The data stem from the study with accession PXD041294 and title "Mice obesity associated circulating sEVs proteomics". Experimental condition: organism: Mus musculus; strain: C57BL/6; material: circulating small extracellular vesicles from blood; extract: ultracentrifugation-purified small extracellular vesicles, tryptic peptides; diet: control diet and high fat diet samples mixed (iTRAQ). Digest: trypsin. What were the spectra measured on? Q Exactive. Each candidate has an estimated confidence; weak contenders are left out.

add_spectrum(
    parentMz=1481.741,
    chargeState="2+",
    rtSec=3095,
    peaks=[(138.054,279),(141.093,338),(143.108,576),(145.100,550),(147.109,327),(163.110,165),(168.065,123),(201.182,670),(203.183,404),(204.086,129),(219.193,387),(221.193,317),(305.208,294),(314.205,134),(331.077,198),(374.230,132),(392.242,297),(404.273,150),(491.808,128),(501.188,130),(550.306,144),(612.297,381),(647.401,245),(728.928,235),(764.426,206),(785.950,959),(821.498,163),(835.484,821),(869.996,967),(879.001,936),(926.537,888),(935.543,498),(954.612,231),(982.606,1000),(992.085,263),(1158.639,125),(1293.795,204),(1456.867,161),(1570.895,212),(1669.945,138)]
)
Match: [+304.2054]-STGK[+304.2054]PTLYNVSLIMSDTGGTC[+45.9877]Y
Conf.: highly likely, 90%
Peaks accounted for: intact tag at 305.208 | internal-SLI at 314.205 | y2 at 331.077 | b1 at 392.242 | b3 at 550.306 | b11-H2O++ at 869.996 | b11++ at 879.001 | b12-H2O++ at 926.537 | b12++ at 935.543 | a4 at 954.612 | b4 at 982.606 | b13++ at 992.085 | b16++ at 1158.639 | b7 at 1293.795 | b8 at 1456.867 | b9 at 1570.895 | b10 at 1669.945